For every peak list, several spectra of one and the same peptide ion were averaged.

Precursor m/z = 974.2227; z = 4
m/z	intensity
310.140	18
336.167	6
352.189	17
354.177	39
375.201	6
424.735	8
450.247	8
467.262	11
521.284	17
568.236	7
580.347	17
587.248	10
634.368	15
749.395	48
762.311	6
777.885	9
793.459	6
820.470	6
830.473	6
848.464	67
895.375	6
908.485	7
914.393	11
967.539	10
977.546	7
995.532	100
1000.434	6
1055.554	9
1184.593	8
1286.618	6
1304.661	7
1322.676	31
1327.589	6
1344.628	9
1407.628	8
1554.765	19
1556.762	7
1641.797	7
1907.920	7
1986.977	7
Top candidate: HLAGAAIDVFPTEPATNSDPFTSPLC[Carbamidomethyl]EFDNVLLTPH (very high)
Theoretical neutral mass: 3892.8618 Da
Share of listed intensity explained: 82%
Order taken from the database: H1-A5, P11-E13, P14-D19, P20-T22, P24-L25, N30-V31, T34-H36
Identified fragments:
310.140	18	none
336.167	6	y3-18
352.189	17	none
354.177	39	y3
375.201	6	b8^2+
424.735	8	b9^2+
450.247	8	b5
467.262	11	y4
521.284	17	b6
568.236	7	none
580.347	17	y5
587.248	10	none
634.368	15	b7
749.395	48	b8
762.311	6	internal PLC[Carbamidomethyl]EFD
777.885	9	y13^2+
793.459	6	y7
820.470	6	a9
830.473	6	none
848.464	67	b9
895.375	6	none
908.485	7	y8
914.393	11	none
967.539	10	a10
977.546	7	none
995.532	100	b10
1000.434	6	none
1055.554	9	y9
1184.593	8	y10
1286.618	6	y23^2+
1304.661	7	b13-18
1322.676	31	b13
1327.589	6	none
1344.628	9	y11
1407.628	8	none
1554.765	19	y13
1556.762	7	none
1641.797	7	y14
1907.920	7	b19
1986.977	7	y17

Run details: Source species: Escherichia coli. MS/MS fragmentation: HCD.